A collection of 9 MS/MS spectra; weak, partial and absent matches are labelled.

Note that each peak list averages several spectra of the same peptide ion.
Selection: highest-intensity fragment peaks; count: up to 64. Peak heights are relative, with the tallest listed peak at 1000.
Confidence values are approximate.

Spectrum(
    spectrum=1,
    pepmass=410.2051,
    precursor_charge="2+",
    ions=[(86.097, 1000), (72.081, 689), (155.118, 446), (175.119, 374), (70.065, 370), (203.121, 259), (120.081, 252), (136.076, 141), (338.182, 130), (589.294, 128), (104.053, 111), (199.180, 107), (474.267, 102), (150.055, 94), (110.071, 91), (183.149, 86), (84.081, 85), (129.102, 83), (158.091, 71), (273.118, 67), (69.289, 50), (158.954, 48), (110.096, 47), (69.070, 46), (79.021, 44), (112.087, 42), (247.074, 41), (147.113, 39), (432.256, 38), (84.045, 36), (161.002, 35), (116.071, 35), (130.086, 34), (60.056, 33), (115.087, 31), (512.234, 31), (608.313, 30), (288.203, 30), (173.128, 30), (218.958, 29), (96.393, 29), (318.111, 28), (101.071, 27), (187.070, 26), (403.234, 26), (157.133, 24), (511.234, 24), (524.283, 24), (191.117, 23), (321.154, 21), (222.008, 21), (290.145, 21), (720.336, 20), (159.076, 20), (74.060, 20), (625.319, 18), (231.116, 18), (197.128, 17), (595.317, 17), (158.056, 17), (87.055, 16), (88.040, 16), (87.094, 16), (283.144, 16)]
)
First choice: VMDAIDR (firm)
Modifications: none
Chemical formula: C33H58N10O12S
Cleavages seen: 6 of 6
Protein match: Probable HTH-type transcriptional regulator YhaJ (yhaJ, P67660)
Explained peaks: 72.081 is immonium V; 86.097 is immonium L/I; 88.040 is immonium D; 104.053 is immonium M; 112.087 is immonium R-NH3; 158.091 is y1-NH3; 159.076 is int DA-CO; 175.119 is y1; 187.070 is int DA; 203.121 is a2; 231.116 is b2; 247.074 is int MD; 273.118 is y2-NH3; 290.145 is y2; 318.111 is int MDA; 403.234 is y3; 474.267 is y4; 589.294 is y5; 720.336 is y6

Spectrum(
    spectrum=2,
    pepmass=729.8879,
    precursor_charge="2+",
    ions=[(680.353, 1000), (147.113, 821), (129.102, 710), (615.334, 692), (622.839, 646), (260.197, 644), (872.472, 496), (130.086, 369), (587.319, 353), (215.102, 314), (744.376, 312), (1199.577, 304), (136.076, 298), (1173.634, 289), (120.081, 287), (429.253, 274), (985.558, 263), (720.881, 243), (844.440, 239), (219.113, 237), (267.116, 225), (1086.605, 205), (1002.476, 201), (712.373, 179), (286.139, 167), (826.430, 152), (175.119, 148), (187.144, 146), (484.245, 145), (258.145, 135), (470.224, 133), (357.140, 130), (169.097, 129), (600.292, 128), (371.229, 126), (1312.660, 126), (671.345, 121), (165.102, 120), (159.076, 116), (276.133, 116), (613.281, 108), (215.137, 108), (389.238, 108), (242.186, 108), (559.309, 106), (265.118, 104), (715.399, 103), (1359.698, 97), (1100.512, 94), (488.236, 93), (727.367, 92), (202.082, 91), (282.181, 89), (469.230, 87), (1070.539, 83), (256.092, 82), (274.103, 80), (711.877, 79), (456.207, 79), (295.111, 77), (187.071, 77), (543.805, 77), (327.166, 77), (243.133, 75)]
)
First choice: VN[Deamidated]ASTLKEPEEIK (firm)
Modifications: deamidation on N2
Chemical formula: C63H107N15O24
Cleavages seen: 11 of 12
Protein match: Glycine--tRNA ligase beta subunit (glyS, P00961)
Explained peaks: 129.102 is y1-H2O; 130.086 is y1-NH3; 147.113 is y1; 159.076 is int AS; 187.071 is int N[Deamidated]A; 187.144 is int TL-CO; 215.102 is b2; 215.137 is int TL; 242.186 is y2-H2O; 243.133 is int EI; 256.092 is int N[Deamidated]AS-H2O; 258.145 is a3; 260.197 is y2; 274.103 is int N[Deamidated]AS; 286.139 is b3; 371.229 is y3-H2O; 389.238 is y3; 456.207 is b5-H2O; 469.230 is int PEEI; 484.245 is int KEPE; 543.805 is y9^2; 600.292 is b11^2; 615.334 is y5; 622.839 is y11^2; 671.345 is y12-H2O^2; 680.353 is y12^2; 715.399 is b7; 720.881 is p-H2O^2; 744.376 is y6; 826.430 is b8-H2O; 844.440 is b8; 872.472 is y7; 985.558 is y8; 1070.539 is b10; 1086.605 is y9; 1173.634 is y10; 1199.577 is b11; 1312.660 is b12; 1359.698 is y12

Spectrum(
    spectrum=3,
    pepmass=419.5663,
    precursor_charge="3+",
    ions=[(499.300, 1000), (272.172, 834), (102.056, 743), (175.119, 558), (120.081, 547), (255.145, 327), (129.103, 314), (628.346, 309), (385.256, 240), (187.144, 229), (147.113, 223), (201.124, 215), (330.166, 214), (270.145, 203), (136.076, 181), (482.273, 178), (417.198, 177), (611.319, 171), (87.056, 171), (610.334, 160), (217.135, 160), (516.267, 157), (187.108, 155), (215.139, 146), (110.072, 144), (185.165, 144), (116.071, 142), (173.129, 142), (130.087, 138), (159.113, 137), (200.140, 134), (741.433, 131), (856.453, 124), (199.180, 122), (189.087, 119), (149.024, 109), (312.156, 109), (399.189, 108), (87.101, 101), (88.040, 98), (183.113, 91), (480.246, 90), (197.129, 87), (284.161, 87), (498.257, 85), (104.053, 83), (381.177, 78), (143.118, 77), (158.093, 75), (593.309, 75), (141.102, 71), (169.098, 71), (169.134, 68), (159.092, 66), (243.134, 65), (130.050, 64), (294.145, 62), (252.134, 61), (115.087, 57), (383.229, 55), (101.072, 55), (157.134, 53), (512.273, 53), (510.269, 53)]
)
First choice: VSTLDLENLPR (firm)
Modifications: none
Chemical formula: C54H93N15O19
Cleavages seen: 8 of 10
Protein match: Asparagine--tRNA ligase (asnS, P0A8M0)
Explained peaks: 87.056 is immonium N; 88.040 is immonium D; 102.056 is immonium E; 158.093 is y1-NH3; 159.113 is a2; 169.098 is b2-H2O; 175.119 is y1; 187.108 is b2; 187.144 is int TL-CO; 189.087 is int ST; 197.129 is int TL-H2O; 215.139 is int TL; 243.134 is int LE; 255.145 is y2-NH3; 270.145 is b3-H2O; 272.172 is y2; 312.156 is int TLD-H2O; 330.166 is int TLD; 383.229 is b4-H2O; 385.256 is y3; 417.198 is int STLD; 482.273 is y4-NH3; 498.257 is b5-H2O; 499.300 is y4; 516.267 is b5; 610.334 is y5-H2O; 628.346 is y5; 741.433 is y6; 856.453 is y7

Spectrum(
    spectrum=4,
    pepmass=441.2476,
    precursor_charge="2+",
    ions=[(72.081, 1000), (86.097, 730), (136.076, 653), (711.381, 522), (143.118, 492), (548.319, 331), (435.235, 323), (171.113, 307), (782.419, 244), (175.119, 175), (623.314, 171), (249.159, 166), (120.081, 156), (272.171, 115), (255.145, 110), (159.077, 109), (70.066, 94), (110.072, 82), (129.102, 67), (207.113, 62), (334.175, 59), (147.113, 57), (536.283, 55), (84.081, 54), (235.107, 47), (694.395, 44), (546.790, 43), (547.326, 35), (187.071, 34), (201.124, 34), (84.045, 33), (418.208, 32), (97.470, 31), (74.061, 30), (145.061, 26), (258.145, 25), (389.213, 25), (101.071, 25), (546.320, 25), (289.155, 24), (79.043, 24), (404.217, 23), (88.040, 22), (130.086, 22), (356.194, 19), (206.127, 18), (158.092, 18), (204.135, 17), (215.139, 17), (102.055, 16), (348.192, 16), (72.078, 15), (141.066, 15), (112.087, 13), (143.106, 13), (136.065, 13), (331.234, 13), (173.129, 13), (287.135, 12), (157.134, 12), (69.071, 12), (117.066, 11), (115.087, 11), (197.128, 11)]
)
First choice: VAYLYPR (firm)
Modifications: none
Chemical formula: C43H64N10O10
Cleavages seen: 6 of 6
Protein match: Putative xanthine dehydrogenase molybdenum-binding subunit XdhA (xdhA, Q46799)
Explained peaks: 70.066 is immonium P; 72.081 is immonium V; 86.097 is immonium L/I; 112.087 is immonium R-NH3; 136.076 is immonium Y; 143.118 is a2; 158.092 is y1-NH3; 171.113 is b2; 175.119 is y1; 207.113 is int AY-CO; 235.107 is int AY; 255.145 is y2-NH3; 272.171 is y2; 334.175 is b3; 348.192 is int AYL; 356.194 is y5^2; 418.208 is y3-NH3; 435.235 is y3; 548.319 is y4; 711.381 is y5; 782.419 is y6

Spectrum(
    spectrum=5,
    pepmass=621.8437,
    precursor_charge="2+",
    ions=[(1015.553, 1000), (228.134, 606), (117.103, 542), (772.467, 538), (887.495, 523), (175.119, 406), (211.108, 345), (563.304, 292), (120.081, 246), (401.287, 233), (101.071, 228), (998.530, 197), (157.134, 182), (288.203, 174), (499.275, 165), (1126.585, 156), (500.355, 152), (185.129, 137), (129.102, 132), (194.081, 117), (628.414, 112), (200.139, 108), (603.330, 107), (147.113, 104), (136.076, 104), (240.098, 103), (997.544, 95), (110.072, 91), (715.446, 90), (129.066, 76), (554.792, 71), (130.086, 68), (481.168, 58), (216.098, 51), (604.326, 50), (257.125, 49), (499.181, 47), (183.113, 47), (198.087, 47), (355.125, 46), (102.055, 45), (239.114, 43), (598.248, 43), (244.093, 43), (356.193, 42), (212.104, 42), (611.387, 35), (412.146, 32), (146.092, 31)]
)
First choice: VQQDGSQVLLR (firm)
Modifications: none
Chemical formula: C52H91N17O18
Cleavages seen: 9 of 10
Protein match: Multidrug resistance protein MdtF (mdtF, P37637)
Explained peaks: 101.071 is immonium Q; 175.119 is y1; 198.087 is int SQ-H2O; 200.139 is a2; 211.108 is b2-NH3; 216.098 is int SQ; 228.134 is b2; 244.093 is int QD; 257.125 is int QQ; 288.203 is y2; 356.193 is b3; 401.287 is y3; 499.275 is y9-H2O^2; 500.355 is y4; 563.304 is y10-H2O^2; 598.248 is b6-NH3; 611.387 is y5-NH3; 628.414 is y5; 715.446 is y6; 772.467 is y7; 887.495 is y8; 997.544 is y9-H2O; 998.530 is y9-NH3; 1015.553 is y9; 1126.585 is y10-NH3

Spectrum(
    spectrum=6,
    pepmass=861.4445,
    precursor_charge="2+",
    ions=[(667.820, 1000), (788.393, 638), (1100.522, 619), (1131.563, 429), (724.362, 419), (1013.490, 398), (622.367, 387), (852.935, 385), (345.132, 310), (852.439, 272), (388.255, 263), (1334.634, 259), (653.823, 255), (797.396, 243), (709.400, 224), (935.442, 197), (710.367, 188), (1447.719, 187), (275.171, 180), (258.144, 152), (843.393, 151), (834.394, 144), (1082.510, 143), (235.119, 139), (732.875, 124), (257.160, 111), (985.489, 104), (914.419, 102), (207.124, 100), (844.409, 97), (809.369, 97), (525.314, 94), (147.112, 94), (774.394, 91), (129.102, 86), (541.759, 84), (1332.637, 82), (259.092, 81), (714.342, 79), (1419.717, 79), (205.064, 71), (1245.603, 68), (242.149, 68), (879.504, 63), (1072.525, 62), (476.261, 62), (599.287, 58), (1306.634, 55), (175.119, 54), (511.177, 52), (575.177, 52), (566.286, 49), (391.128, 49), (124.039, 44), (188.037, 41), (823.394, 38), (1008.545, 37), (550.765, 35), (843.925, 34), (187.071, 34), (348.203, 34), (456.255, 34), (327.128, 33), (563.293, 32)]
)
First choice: VAEREEEAVSPHLQK (firm)
Modifications: none
Chemical formula: C73H120N22O26
Cleavages seen: 10 of 14
Protein match: Ribosomal large subunit pseudouridine synthase C (rluC, P0AA39)
Explained peaks: 129.102 is y1-H2O; 147.112 is y1; 207.124 is int PH-CO; 235.119 is int PH; 242.149 is int LQ; 257.160 is y2-H2O; 258.144 is y2-NH3; 259.092 is int EE; 275.171 is y2; 348.203 is int PHL; 388.255 is y3; 456.255 is b4; 476.261 is int PHLQ; 525.314 is y4; 541.759 is b10-H2O^2; 550.765 is b10^2; 599.287 is b11^2; 622.367 is y5; 667.820 is b12^2; 709.400 is y6; 714.342 is b6; 724.362 is b13^2; 788.393 is b14^2; 852.439 is p-H2O^2; 852.935 is p-NH3^2; 879.504 is y8; 914.419 is b8; 985.489 is a9; 1008.545 is y9; 1013.490 is b9; 1072.525 is a10; 1082.510 is b10-H2O; 1100.522 is b10; 1306.634 is a12; 1334.634 is b12; 1419.717 is a13; 1447.719 is b13

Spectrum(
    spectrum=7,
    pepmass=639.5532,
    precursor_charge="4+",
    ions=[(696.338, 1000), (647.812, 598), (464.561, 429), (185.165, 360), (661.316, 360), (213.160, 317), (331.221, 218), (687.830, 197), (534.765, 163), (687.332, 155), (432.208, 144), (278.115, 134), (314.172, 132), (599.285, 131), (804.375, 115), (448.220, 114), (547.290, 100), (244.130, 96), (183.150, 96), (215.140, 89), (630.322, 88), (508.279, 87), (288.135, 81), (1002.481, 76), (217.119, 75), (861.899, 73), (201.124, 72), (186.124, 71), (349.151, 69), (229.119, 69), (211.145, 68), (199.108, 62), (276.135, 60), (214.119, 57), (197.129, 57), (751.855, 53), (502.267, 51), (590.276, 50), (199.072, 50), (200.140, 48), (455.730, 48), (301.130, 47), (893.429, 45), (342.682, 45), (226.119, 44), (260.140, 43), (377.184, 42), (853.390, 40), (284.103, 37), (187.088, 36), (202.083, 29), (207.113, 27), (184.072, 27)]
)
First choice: VAYNVTWNSEPPESAPEHTDRR (good)
Modifications: none
Chemical formula: C110H163N33O38
Cleavages seen: 10 of 21
Protein match: Uncharacterized protein YdiY (ydiY, P76206)
Explained peaks: 184.072 is int NS-H2O; 186.124 is int NV-CO; 201.124 is int VT; 202.083 is int NS; 214.119 is int NV; 260.140 is int TW-CO; 278.115 is int YN; 288.135 is int TW; 301.130 is int WN; 331.221 is y2; 342.682 is y5^2; 349.151 is int AYN; 377.184 is int YNV; 432.208 is y11^3; 448.220 is b4; 455.730 is y7^2; 464.561 is y12^3; 534.765 is y9^2; 547.290 is b5; 590.276 is y10-H2O^2; 599.285 is y10^2; 630.322 is b6-H2O; 647.812 is y11^2; 687.332 is y12-H2O^2; 687.830 is y12-NH3^2; 696.338 is y12^2; 751.855 is y13-H2O^2; 804.375 is y14^2; 893.429 is y7-NH3

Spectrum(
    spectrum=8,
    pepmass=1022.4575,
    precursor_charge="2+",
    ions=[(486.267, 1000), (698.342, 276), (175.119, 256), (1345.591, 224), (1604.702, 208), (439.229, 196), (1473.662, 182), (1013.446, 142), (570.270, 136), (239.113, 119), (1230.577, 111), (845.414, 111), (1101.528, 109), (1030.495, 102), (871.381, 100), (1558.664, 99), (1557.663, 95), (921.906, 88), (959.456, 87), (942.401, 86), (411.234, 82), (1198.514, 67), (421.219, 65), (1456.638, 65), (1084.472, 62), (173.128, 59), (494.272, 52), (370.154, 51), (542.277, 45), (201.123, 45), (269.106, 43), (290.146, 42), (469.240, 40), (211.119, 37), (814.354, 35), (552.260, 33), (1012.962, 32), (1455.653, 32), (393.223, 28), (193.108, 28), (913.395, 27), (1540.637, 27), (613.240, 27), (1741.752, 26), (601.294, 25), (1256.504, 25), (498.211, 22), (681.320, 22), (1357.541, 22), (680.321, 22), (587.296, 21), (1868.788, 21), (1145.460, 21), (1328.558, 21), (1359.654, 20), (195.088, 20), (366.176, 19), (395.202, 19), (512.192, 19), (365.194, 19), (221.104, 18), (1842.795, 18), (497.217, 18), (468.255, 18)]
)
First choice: TVTHMQ[Deamidated]DEAANFPDPVDR (firm)
Modifications: deamidation on Q6
Chemical formula: C86H130N24O32S
Cleavages seen: 14 of 17
Protein match: RNA polymerase-binding transcription factor DksA (dksA, P0ABS1)
Explained peaks: 173.128 is a2; 175.119 is y1; 201.123 is b2; 211.119 is int TH-CO; 221.104 is int TH-H2O; 239.113 is int TH; 269.106 is int HM; 290.146 is y2; 370.154 is int THM; 411.234 is a4; 421.219 is b4-H2O; 439.229 is b4; 468.255 is y4-H2O; 469.240 is y4-NH3; 486.267 is y4; 542.277 is a5; 552.260 is b5-H2O; 570.270 is b5; 601.294 is y5; 698.342 is y6; 845.414 is y7; 913.395 is y16-H2O^2; 959.456 is y8; 1013.446 is p-H2O^2; 1030.495 is y9; 1101.528 is y10; 1230.577 is y11; 1328.558 is b12-H2O; 1345.591 is y12; 1456.638 is y13-H2O; 1540.637 is b14-H2O

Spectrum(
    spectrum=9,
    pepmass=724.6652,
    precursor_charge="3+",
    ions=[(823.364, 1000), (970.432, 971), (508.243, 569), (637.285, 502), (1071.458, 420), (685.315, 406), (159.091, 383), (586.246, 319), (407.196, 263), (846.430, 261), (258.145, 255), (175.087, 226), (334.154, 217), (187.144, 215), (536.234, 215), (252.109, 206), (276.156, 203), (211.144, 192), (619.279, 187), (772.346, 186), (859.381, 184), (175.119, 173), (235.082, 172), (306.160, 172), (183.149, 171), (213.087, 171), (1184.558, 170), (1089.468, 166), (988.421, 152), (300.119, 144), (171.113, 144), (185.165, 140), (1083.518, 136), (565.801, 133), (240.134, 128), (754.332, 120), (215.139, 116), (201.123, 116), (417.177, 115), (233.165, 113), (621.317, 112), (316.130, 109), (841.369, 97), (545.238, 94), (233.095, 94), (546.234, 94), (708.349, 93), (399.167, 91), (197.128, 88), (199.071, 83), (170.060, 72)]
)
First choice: VAMHM[Oxidation]VSSETLFWETMEK (tentative); alternatively VAM[Oxidation]HMVSSETLFWETMEK (tentative)
The doubt is over which residue is modified.
Protein match: ATP phosphoribosyltransferase (hisG, P60757)
Explained peaks, taking the likeliest candidate: 159.091 is immonium W; 171.113 is b2; 187.144 is int TL-CO; 197.128 is int TL-H2O; 215.139 is int TL; 233.095 is int TM; 258.145 is y2-H2O; 276.156 is y2; 316.130 is int WE; 334.154 is b6-H2O^2; 399.167 is int WET-H2O; 407.196 is y3; 417.177 is int WET; 508.243 is y4; 536.234 is b10-H2O^2; 545.238 is b10^2; 586.246 is b5; 619.279 is y5-H2O; 621.317 is b6-CH4SO; 637.285 is y5; 685.315 is b6; 708.349 is b7-CH4SO; 754.332 is b7-H2O; 772.346 is b7; 823.364 is y6; 841.369 is b8-H2O; 859.381 is b8; 970.432 is y7; 988.421 is b9; 1071.458 is b10-H2O; 1083.518 is y8; 1089.468 is b10; 1184.558 is y9

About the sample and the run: Sample species: Escherichia coli. Fragmentation = HCD.